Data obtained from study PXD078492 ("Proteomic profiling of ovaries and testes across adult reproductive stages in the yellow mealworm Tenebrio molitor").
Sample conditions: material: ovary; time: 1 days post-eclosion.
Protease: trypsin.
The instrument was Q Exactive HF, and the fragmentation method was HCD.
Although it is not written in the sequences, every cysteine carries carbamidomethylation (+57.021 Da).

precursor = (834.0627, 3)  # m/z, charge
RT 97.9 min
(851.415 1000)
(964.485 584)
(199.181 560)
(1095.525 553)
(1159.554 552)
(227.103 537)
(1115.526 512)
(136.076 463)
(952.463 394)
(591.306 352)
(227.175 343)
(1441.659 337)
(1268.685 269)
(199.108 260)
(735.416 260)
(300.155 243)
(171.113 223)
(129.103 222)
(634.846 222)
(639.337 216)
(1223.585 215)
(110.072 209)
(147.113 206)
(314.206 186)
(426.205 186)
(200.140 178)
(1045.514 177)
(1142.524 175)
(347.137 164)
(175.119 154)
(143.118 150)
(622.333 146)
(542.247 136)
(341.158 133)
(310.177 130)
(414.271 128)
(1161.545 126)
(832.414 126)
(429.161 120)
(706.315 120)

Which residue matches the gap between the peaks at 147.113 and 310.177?
It works out to 163.064, which fits tyrosine (Y) (residue mass 163.063).

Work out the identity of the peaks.
110.072 imm H; 129.103 y1-H2O+; 136.076 imm Y; 147.113 y1+; 171.113 TP-CO internal; 199.108 TP internal; 227.103 PE internal; 310.177 y2+; 341.158 b3+; 429.161 PDSE internal; 542.247 PDSEL internal; 591.306 b5+; 639.337 y5+; 851.415 y7+; 952.463 y8+; 1045.514 b9+; 1115.526 y9+; 1142.524 b10-NH3+; 1159.554 b10+

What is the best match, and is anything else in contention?
GPWIHPEIDNPEYTPDSELYK - 99%
Apparently also in the isolation window: IISMQMGGDLGQVYR, 2+, precursor 834.42. Ions: 175.119 y1+; 227.175 b2+; 314.206 b3+; 622.333 y5+; 735.416 y6+; 964.485 y9+; 1095.525 y10+; 1223.585 y11+; 1441.659 y13+